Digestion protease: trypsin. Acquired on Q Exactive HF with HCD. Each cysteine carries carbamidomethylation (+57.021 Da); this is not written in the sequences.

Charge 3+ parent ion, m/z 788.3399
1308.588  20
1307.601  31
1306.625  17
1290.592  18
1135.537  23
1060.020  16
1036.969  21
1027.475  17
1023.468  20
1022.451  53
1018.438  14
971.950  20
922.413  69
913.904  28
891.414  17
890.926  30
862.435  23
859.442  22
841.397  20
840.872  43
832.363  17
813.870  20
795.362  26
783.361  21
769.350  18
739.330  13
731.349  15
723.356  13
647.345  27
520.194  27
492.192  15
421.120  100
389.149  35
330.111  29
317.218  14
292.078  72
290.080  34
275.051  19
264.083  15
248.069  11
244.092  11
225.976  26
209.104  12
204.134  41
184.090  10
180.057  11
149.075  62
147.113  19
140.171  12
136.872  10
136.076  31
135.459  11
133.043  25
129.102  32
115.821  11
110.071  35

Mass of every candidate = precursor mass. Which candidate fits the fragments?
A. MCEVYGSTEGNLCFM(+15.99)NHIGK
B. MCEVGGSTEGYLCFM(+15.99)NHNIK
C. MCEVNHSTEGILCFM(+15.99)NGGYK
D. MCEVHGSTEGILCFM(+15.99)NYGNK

Candidate A: MCEVYGSTEGNLCFM(+15.99)NHIGK. The matched b and y ions number 13 for A, 6 for B, 7 for C and 6 for D.

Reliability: 99%
Explained peaks: b3 (421.120), b2 (292.078), y16 2+ (922.413), y8 (1022.451), y15 2+ (840.872), y2 (204.134), imm. H (110.071), internal CEV (389.149), internal CE (290.080), y1-H2O (129.102), imm. Y (136.076), y16-NH3 2+ (913.904), b4 (520.194), imm. C(cam) (133.043), y9 (1135.537), y7 (862.435), y17 2+ (971.950), y1 (147.113), y15-NH3 2+ (832.363), y18-H2O 2+ (1027.475), y11 (1306.625), a4 (492.192), a2 (264.083), y3 (317.218)